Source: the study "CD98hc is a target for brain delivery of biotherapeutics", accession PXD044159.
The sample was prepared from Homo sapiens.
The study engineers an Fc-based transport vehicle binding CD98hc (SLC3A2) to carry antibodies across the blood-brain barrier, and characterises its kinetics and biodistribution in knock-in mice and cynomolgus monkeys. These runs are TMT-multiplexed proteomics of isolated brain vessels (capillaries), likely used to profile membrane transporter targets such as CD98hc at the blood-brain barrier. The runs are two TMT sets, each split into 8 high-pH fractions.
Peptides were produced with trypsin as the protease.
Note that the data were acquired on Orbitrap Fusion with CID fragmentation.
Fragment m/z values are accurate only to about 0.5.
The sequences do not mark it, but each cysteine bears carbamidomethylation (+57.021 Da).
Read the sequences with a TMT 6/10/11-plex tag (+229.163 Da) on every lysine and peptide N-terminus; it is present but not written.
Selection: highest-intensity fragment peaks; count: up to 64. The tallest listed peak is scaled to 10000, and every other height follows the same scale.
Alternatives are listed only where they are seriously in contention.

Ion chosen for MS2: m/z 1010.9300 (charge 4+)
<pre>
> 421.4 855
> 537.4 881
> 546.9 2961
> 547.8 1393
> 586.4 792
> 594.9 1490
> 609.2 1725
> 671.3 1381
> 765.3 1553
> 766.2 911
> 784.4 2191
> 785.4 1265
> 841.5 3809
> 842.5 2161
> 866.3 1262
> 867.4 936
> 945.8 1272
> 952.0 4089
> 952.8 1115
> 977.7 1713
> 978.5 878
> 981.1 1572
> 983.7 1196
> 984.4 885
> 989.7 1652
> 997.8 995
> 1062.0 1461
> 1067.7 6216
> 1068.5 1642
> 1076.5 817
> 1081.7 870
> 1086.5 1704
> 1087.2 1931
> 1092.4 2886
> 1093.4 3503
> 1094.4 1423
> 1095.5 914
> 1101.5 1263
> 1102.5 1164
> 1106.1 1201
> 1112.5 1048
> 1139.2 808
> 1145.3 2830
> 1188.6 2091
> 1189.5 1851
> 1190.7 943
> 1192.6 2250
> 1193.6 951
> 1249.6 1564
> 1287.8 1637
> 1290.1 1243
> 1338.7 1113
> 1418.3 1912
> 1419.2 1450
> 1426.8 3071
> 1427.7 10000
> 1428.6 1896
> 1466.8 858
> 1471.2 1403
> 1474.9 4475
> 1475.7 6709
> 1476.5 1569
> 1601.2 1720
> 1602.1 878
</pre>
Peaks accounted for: 609.2 y4 | 765.3 y6 +GV | 866.3 y7 +T | 1092.4 y9 +PE | 546.9 y9²⁺ | 1112.5 y19²⁺ | 1192.6 y20²⁺ +C | 1426.8 y24²⁺ | 952.0 y24³⁺ | 1067.7 y27³⁺ +PYS | 671.3 b4 | 784.4 b5 +L | 841.5 b6 +G | 1101.5 b8 +PY | 1188.6 b9 +S | 1474.9 b24²⁺ | 766.2 y6 isotope | 785.4 b5 isotope | 842.5 b6 isotope | 1189.5 b9 isotope
Candidate: ETPNLGPYSPCVLCACNGHSETCDPETGVCNCR - fairly high
Calculated monoisotopic mass: 4039.6889 Da; Precursor error: +0.5 ppm; Share of listed intensity explained: 40%; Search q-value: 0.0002; Observed mass: 4039.691 Da; Stretches of unproven order: E1-N4, P7-Y8, P10-L13, A15-D24, P25-E26, G28-V29, C30-R33